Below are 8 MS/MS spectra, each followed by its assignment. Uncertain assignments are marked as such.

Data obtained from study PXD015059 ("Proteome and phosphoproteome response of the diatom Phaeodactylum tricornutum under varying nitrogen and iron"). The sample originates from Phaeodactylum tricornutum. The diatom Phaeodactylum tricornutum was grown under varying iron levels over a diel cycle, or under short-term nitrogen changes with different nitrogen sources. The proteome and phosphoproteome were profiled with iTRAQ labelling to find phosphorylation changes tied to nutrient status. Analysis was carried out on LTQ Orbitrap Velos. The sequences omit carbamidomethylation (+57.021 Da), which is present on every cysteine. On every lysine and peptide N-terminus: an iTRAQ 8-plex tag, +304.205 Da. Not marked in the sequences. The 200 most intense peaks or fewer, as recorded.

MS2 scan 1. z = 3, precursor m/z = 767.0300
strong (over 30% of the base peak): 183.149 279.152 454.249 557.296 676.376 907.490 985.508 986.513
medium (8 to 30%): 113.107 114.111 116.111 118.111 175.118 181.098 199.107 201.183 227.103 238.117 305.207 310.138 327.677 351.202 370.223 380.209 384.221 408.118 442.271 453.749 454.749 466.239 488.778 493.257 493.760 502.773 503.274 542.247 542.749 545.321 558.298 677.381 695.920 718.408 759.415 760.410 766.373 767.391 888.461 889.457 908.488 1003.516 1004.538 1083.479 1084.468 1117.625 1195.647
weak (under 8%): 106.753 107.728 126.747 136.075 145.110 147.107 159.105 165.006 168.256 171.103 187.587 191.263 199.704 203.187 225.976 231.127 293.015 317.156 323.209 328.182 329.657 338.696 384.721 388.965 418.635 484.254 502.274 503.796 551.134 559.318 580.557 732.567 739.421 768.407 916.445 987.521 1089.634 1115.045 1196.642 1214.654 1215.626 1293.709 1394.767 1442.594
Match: HDPIGT[Phospho]PLPET[Phospho]PIYQR at M+1
Conf.: 99%
Alternative assignments: none close
Neutral mass: 2298.068 Da (M+1 peak)
Ion assignments: reporter ion 113.107, reporter ion 114.111, reporter ion 116.111, reporter ion 118.111, imm. Y 136.075, y1 175.118, PE-CO internal 199.107, PE internal 227.103, b2++ 279.152, whole tag 305.207, b3++ 327.677, b3++ 13C 328.182, y5++ 338.696, y6-H3PO4++ 380.209, b4++ 384.221, b4++ 13C 384.721, PET[Phospho] internal 408.118, b1 442.271, b6-H3PO4++ 454.249, b6-H3PO4++ 13C 454.749, y3 466.239, y8-H3PO4++ 493.257, y8-H3PO4++ 13C 493.760, b7-H3PO4++ 502.773, b7-H3PO4++ 13C 503.274, y8++ 542.247, y8++ 13C 542.749, b2 557.296, b2 13C 558.298, b8-H3PO4++ 559.318, y5 676.376, y5 13C 677.381, y6-H3PO4 759.415, y6-H3PO4 13C 760.410, y7-H3PO4 888.461, y7-H3PO4 13C 889.457, b6-H3PO4 907.490, b6-H3PO4 13C 908.488, y8-H3PO4 985.508, y8-H3PO4 13C 986.513, y8-H3PO4 13C2 987.521, b7-H3PO4 1004.538, y8 1083.479, y8 13C 1084.468, b8-H3PO4 1117.625, y10-H3PO4 1195.647, y10-H3PO4 13C 1196.642

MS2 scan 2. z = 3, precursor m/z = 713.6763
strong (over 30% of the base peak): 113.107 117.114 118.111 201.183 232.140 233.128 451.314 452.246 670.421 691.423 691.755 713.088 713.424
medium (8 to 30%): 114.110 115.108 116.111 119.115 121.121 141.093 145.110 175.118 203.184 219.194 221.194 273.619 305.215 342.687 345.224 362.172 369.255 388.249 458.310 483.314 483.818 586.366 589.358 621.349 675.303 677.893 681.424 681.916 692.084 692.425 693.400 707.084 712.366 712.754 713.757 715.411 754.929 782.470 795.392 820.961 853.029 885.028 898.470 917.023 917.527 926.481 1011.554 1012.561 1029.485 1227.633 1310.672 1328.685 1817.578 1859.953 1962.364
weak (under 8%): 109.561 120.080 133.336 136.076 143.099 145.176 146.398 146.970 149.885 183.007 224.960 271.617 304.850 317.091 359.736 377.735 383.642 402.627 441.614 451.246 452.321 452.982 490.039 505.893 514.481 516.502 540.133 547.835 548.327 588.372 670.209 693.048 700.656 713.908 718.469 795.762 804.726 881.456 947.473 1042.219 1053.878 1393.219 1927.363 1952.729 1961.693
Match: none found
Neutral mass: 2138.007 Da

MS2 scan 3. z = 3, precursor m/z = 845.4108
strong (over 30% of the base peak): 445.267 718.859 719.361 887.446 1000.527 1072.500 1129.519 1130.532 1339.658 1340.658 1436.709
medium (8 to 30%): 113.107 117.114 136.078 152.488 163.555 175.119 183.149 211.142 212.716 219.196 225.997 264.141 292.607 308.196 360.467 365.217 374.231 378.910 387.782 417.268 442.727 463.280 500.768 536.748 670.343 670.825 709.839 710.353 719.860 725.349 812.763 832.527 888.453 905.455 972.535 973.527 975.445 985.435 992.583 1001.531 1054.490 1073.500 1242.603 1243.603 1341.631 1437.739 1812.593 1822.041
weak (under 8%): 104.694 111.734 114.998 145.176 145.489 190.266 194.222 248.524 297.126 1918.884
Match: SAPS[Phospho]SGNLPPLGPSYSNYSVR
Conf.: 45%
Alternative assignments: SAPSS[Phospho]GNLPPLGPSYSNYSVR, probability 35%; S[Phospho]APSSGNLPPLGPSYSNYSVR, probability 20%
Neutral mass: 2533.211 Da
Ion assignments (top candidate): reporter ion 113.107, reporter ion 117.114, imm. Y 136.078, y1 175.119, LP-CO internal 183.149, LP internal 211.142, LPP internal 308.196, PPLG internal 365.217, b2-H2O 445.267, b2 463.280, y9++ 536.748, y13-NH3++ 710.353, y13++ 718.859, y13++ 13C 719.361, y13++ 13C2 719.860, y6 725.349, b7-H3PO4 887.446, b7-H3PO4 13C 888.453, y8 975.445, b7 985.435, b8-H3PO4 1000.527, b8-H3PO4 13C 1001.531, y9-H2O 1054.490, y9 1072.500, y9 13C 1073.500, y10 1129.519, y10 13C 1130.532, y11 1242.603, y11 13C 1243.603, y12 1339.658, y12 13C 1340.658, y13 1436.709

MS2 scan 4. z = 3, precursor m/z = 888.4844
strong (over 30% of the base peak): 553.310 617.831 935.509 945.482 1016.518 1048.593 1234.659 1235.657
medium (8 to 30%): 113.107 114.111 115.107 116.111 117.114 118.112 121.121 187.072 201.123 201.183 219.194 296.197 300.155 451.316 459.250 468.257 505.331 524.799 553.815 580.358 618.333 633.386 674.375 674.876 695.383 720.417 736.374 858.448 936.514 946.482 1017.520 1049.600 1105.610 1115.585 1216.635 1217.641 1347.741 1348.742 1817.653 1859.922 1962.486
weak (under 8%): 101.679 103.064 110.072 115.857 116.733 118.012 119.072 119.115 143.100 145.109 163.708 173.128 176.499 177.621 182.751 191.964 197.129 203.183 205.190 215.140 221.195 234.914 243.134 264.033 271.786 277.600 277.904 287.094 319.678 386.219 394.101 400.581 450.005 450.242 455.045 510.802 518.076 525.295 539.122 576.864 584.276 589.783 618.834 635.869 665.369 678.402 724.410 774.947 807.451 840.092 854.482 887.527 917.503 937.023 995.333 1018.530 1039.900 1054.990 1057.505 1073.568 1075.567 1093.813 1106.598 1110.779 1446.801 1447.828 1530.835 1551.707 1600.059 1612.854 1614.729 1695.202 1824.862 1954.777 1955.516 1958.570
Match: SLQSSQIGEIVTVASYDEK at M+1
Conf.: 99%
Alternative assignments: none close
Neutral mass: 2662.431 Da (M+1 peak)
Ion assignments: reporter ion 113.107, reporter ion 114.111, reporter ion 115.107, reporter ion 116.111, reporter ion 117.114, reporter ion 118.112, reporter ion 119.115, reporter ion 121.121, VT-CO internal 173.128, GE internal 187.072, VT internal 201.123, EI-CO internal 215.140, EI internal 243.134, IGE internal 300.155, y1 451.316, b2 505.331, y2 580.358, b3 633.386, y3 695.383, b4 720.417, b5 807.451, y4 858.448, b6-H2O 917.503, b6 935.509, b6 13C 936.514, y5 945.482, y5 13C 946.482, y6 1016.518, y6 13C 1017.520, y6 13C2 1018.530, b7 1048.593, b7 13C 1049.600, b8 1105.610, b8 13C 1106.598, y7 1115.585, y8 1216.635, y8 13C 1217.641, b9 1234.659, b9 13C 1235.657, b10 1347.741, b10 13C 1348.742, b11 1446.801, b11 13C 1447.828, b12-NH3 1530.835

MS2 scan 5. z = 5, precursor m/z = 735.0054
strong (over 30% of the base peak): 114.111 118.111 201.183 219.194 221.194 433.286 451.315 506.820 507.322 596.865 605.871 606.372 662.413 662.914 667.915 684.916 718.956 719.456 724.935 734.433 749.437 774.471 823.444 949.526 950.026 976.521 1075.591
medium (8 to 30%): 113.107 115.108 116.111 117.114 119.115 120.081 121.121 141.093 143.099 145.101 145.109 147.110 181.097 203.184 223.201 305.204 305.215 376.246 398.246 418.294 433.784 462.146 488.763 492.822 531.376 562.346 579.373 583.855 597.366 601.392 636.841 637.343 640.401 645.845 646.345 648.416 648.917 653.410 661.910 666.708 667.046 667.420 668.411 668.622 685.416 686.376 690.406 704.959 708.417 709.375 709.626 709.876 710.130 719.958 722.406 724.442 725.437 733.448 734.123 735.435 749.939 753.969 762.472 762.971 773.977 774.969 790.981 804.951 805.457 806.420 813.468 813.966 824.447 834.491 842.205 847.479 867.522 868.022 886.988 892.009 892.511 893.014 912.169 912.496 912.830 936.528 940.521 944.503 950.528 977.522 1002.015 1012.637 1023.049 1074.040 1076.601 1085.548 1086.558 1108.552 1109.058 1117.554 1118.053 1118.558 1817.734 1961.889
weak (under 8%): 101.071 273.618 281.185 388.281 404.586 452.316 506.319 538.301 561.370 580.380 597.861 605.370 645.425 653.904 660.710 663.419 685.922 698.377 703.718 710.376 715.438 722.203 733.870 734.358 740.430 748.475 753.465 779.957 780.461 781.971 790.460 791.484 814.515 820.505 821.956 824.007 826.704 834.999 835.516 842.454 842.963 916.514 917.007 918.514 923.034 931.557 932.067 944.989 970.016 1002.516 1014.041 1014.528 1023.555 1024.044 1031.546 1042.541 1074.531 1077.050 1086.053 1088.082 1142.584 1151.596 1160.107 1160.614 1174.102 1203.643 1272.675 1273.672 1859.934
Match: AGKFPTLLSGSDDM[Oxidation]QEKIDEQK at M+1
Conf.: 99%
Alternative assignments: none close
Neutral mass: 3669.991 Da (M+1 peak)
Ion assignments: imm. Q 101.071, reporter ion 113.107, reporter ion 114.111, reporter ion 115.108, reporter ion 116.111, reporter ion 117.114, reporter ion 118.111, reporter ion 119.115, reporter ion 121.121, whole tag 305.215, b1 376.246, y1 451.315, y1 13C 452.316, b4++ 506.820, b4++ 13C 507.322, y2-H2O 561.370, y2-NH3 562.346, y2 579.373, KF internal 580.380, b6-H2O++ 596.865, b6-H2O++ 13C 597.366, b6-H2O++ 13C2 597.861, b6++ 605.871, b6++ 13C 606.372, b7-H2O++ 653.410, b7-H2O++ 13C 653.904, b7++ 662.413, b7++ 13C 662.914, b7++ 13C2 663.419, y6++ 684.916, y6++ 13C 685.416, y6++ 13C2 685.922, y3-H2O 690.406, y3 708.417, b8++ 718.956, b8++ 13C 719.456, b8++ 13C2 719.958, y7-H2O++ 740.430, y7++ 749.437, y7++ 13C 749.939, b9-H2O++ 753.465, b9-NH3++ 753.969, b9++ 762.472, b9++ 13C 762.971, b10-H2O++ 781.971, EKID internal 790.460, b10++ 790.981, b10++ 13C 791.484, y8-NH3++ 804.951, y8-NH3++ 13C 805.457, y4-NH3 806.420, y8++ 813.468, y8++ 13C 813.966, y4 823.444, y4 13C 824.447, b11++ 834.491, b11++ 13C 834.999, y9++ 886.988, b12++ 892.009, b12++ 13C 892.511, b12++ 13C2 893.014, b17+++ 912.169, y10-CH4SO++ 912.496, y5-H2O 918.514, y5 936.528, b13-H2O++ 940.521, y10++ 944.503, y10++ 13C 944.989, b13++ 949.526, b13++ 13C 950.026, b13++ 13C2 950.528, y11-CH4SO++ 970.016, y11++ 1002.015, y11++ 13C 1002.516, b4 1012.637, b14-H2O++ 1014.041, b14-NH3++ 1014.528, b14++ 1023.049, b14++ 13C 1023.555, b14++ 13C2 1024.044, y13++ 1074.040, y13++ 13C 1074.531, y14-CH4SO++ 1085.548, y14-CH4SO++ 13C 1086.053, y14-CH4SO++ 13C2 1086.558, y14-H2O++ 1108.552, y14-H2O++ 13C 1109.058, y14++ 1117.554, y14++ 13C 1118.053, y14++ 13C2 1118.558, b16-H2O++ 1142.584, b16++ 1151.596, y15++ 1174.102

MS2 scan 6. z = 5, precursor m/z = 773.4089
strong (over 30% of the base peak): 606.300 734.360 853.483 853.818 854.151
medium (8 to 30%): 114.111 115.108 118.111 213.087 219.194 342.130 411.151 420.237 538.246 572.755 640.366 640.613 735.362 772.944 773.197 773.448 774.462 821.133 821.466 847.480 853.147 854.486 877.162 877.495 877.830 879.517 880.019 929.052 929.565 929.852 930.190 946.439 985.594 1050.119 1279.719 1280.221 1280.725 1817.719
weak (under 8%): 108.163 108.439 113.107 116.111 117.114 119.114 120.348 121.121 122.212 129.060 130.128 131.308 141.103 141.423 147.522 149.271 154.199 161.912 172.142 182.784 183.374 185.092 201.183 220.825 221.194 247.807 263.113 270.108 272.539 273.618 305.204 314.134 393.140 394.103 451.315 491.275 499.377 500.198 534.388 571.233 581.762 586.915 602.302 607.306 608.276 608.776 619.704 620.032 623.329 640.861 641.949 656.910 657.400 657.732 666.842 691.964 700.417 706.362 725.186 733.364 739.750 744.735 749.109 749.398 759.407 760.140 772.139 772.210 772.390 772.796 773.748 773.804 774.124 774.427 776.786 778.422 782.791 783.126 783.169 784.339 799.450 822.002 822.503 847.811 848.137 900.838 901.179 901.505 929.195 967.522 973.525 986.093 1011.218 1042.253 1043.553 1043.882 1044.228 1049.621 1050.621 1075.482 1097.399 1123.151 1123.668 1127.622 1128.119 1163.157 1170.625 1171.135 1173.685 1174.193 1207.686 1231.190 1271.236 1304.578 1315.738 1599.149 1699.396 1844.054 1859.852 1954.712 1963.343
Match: DADQPDESAAPDTFQLVDTTKAQTTKR at M+1
Conf.: 99%
Alternative assignments: none close
Neutral mass: 3862.008 Da (M+1 peak)
Ion assignments: reporter ion 113.107, reporter ion 114.111, reporter ion 115.108, reporter ion 116.111, reporter ion 117.114, reporter ion 118.111, reporter ion 119.114, reporter ion 121.121, PD-CO internal 185.092, PD internal 213.087, PDT internal 314.134, PDE internal 342.130, b1 420.237, b2 491.275, PDESA internal 500.198, PDESAA internal 571.233, b3 606.300, b3 13C 607.306, y11+++ 619.704, y11+++ 13C 620.032, y12+++ 657.400, y12+++ 13C 657.732, a4 706.362, b4 734.360, b4 13C 735.362, y14+++ 749.109, prec^5 773.197, y15+++ 782.791, y15+++ 13C 783.126, y16+++ 821.133, y16+++ 13C 821.466, y9++ 822.002, y9++ 13C 822.503, y17+++ 853.483, y17+++ 13C 853.818, y17+++ 13C2 854.151, y17+++ 13C3 854.486, y18+++ 877.162, y18+++ 13C 877.495, y18+++ 13C2 877.830, y10++ 879.517, y10++ 13C 880.019, y19+++ 900.838, y19+++ 13C 901.179, y19+++ 13C2 901.505, y11++ 929.052, y11++ 13C 929.565, y20+++ 929.852, y20+++ 13C 930.190, b6 946.439, y12++ 985.594, y12++ 13C 986.093, y22+++ 1011.218, y23+++ 1043.553, y23+++ 13C 1043.882, y23+++ 13C2 1044.228, y13++ 1049.621, y13++ 13C 1050.119, y13++ 13C2 1050.621, b7 1075.482, y14++ 1123.151, y14++ 13C 1123.668, y15++ 1173.685, y15++ 13C 1174.193, y16++ 1231.190, y17++ 1279.719, y17++ 13C 1280.221, y17++ 13C2 1280.725, b10 1304.578

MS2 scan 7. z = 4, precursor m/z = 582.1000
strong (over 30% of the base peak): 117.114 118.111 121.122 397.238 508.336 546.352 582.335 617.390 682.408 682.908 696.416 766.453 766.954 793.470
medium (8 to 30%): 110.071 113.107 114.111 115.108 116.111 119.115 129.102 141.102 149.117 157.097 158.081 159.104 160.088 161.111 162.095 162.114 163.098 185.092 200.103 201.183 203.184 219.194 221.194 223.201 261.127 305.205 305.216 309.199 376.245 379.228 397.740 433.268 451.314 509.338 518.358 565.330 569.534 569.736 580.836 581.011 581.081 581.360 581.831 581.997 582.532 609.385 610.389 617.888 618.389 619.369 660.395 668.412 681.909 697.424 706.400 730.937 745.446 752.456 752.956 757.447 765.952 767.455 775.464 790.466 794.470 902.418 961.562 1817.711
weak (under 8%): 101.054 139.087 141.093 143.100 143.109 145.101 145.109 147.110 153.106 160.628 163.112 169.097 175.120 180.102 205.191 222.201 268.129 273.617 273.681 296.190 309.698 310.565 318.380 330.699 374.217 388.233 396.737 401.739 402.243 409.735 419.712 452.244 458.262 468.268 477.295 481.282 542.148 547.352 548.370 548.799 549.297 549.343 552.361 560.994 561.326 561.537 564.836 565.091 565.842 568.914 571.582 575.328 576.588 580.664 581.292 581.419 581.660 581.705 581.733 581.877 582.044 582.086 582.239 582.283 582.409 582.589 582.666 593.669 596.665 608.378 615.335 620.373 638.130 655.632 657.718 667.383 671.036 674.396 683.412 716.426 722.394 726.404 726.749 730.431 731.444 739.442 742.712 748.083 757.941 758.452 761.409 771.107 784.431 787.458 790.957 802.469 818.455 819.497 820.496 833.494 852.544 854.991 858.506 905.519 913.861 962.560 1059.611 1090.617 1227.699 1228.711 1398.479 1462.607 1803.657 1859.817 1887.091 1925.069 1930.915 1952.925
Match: AGIAQGKEPAPSTGK at M+1
Conf.: 99%
Alternative assignments: none close
Neutral mass: 2324.371 Da (M+1 peak)
Ion assignments: reporter ion 113.107, reporter ion 114.111, reporter ion 115.108, reporter ion 116.111, reporter ion 117.114, reporter ion 118.111, reporter ion 119.115, reporter ion 121.122, PA-CO internal 141.102, PS-CO internal 157.097, PA internal 169.097, PS internal 185.092, AQ internal 200.103, y3-H2O++ 296.190, whole tag 305.216, b1 376.245, y5-H2O++ 388.233, y5++ 397.238, y5++ 13C 397.740, b2 433.268, y1 451.314, y7++ 481.282, y2 508.336, y2 13C 509.338, a3 518.358, b3 546.352, b3 13C 547.352, y12+++ 593.669, y3 609.385, y3 13C 610.389, b4 617.390, QGK internal 618.389, GKE internal 619.369, GKE internal 13C 620.373, b8++ 682.408, b8++ 13C 682.908, b8++ 13C2 683.412, y4 696.416, y4 13C 697.424, GKEP internal 716.426, KEPA internal 730.431, b9++ 730.937, b9++ 13C 731.444, b5 745.446, b10-H2O++ 757.447, b10-H2O++ 13C 757.941, b10-H2O++ 13C2 758.452, b10++ 766.453, b10++ 13C 766.954, b10++ 13C2 767.455, y5-H2O 775.464, y10++ 790.466, y10++ 13C 790.957, y5 793.470, y5 13C 794.470, b6 802.469, b12++ 858.506, y7 961.562, y7 13C 962.560

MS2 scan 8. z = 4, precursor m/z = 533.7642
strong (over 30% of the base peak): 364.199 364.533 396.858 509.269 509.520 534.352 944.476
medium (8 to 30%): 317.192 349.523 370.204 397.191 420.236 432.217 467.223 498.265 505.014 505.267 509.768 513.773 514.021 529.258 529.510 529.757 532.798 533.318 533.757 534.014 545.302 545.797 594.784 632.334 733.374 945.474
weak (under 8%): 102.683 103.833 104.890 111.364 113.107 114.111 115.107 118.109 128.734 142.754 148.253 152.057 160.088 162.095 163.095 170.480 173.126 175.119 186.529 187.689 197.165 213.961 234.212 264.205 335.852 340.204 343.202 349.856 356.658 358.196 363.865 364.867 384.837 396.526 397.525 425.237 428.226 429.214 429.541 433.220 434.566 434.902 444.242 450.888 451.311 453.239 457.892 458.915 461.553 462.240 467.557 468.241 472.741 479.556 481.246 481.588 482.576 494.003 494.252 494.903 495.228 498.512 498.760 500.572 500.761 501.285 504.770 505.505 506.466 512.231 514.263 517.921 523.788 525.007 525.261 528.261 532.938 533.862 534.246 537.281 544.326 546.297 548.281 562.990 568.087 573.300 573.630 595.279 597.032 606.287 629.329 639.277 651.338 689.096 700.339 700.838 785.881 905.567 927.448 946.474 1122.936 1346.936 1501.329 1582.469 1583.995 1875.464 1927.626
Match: S[Phospho]RTSRTDPNTSLDAAR
Conf.: 55%
Alternative assignments: SRTS[Phospho]RTDPNTSLDAAR, probability 20%; SRT[Phospho]SRTDPNTSLDAAR, probability 10%; SRTSRT[Phospho]DPNTSLDAAR, probability 10%
Neutral mass: 2131.028 Da
Ion assignments (top candidate): reporter ion 113.107, reporter ion 114.111, reporter ion 115.107, reporter ion 118.109, y1 175.119, y3 317.192, b7+++ 396.858, b7+++ 13C 397.191, b7+++ 13C2 397.525, b8+++ 429.214, b8+++ 13C 429.541, y4 432.217, y4 13C 433.220, b9+++ 467.223, b9+++ 13C 467.557, y9++ 472.741, RTSR internal 501.285, prec-H3PO4++++ 509.269, prec-H3PO4++++ 13C 509.520, prec-H3PO4++++ 13C2 509.768, prec-H2O++++ 529.258, prec-NH3++++ 529.510, prec-NH3++++ 13C 529.757, prec++++ 533.757, prec++++ 13C 534.014, y5 545.302, b7-H3PO4++ 545.797, b7-H3PO4++ 13C 546.297, b7++ 594.784, b7++ 13C 595.279, y6 632.334, b9-H3PO4++ 651.338, b9++ 700.339, b9++ 13C 700.838, y7 733.374, y9-NH3 927.448, y9 944.476, y9 13C 945.474, y9 13C2 946.474